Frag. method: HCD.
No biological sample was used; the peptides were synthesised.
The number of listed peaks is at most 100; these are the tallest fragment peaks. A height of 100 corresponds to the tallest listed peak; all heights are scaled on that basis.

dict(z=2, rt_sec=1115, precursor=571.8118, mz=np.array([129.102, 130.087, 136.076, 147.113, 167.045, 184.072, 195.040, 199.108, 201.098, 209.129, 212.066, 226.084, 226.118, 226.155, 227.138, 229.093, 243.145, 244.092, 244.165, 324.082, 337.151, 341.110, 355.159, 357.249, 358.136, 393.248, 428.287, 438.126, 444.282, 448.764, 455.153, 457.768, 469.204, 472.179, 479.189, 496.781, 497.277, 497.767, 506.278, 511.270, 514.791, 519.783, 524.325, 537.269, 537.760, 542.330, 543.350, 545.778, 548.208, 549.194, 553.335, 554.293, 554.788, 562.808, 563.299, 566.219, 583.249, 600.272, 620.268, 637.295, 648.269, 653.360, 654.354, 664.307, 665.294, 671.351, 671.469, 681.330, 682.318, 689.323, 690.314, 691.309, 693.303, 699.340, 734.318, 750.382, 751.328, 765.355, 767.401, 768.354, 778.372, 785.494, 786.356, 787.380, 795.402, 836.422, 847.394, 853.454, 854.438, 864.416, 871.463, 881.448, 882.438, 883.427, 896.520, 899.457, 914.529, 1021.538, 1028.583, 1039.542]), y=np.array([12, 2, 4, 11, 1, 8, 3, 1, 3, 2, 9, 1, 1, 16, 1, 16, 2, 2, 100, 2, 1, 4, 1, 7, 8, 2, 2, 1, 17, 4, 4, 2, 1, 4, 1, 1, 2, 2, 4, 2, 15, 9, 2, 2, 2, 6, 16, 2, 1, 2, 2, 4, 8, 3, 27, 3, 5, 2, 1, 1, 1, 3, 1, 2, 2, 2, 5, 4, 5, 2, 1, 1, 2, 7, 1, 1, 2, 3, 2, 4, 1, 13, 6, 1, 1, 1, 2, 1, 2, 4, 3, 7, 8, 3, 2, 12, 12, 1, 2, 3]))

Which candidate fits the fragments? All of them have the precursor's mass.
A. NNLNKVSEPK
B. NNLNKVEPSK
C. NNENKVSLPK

It's C: NNENKVSLPK. Compare the matched b and y ions: 8 for A, 6 for B and 16 for C.

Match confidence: firm
Ions assigned:
- y1-H2O, 129.102
- y1-NH3, 130.087
- y1, 147.113
- a2, 201.098
- b2-NH3, 212.066
- NE-H2O internal, 226.084
- y2-H2O, 226.155
- y2-NH3, 227.138
- b2, 229.093
- NK internal, 243.145
- NE internal, 244.092
- y2, 244.165
- b3-NH3, 341.110
- y3, 357.249
- b3, 358.136
- y7^2+, 393.248
- KVSL internal, 428.287
- y4, 444.282
- y8-H2O^2+, 448.764
- b4-NH3, 455.153
- y8^2+, 457.768
- b4, 472.179
- y9-NH3^2+, 506.278
- y9^2+, 514.791
- y5, 543.350
- prec-H2O^2+, 562.808
- prec-NH3^2+, 563.299
- b5-NH3, 583.249
- b5, 600.272
- a6, 671.351
- b6-H2O, 681.330
- b6-NH3, 682.318
- b6, 699.340
- y7, 785.494
- a8, 871.463
- b8-H2O, 881.448
- b8-NH3, 882.438
- y8-H2O, 896.520
- b8, 899.457
- y8, 914.529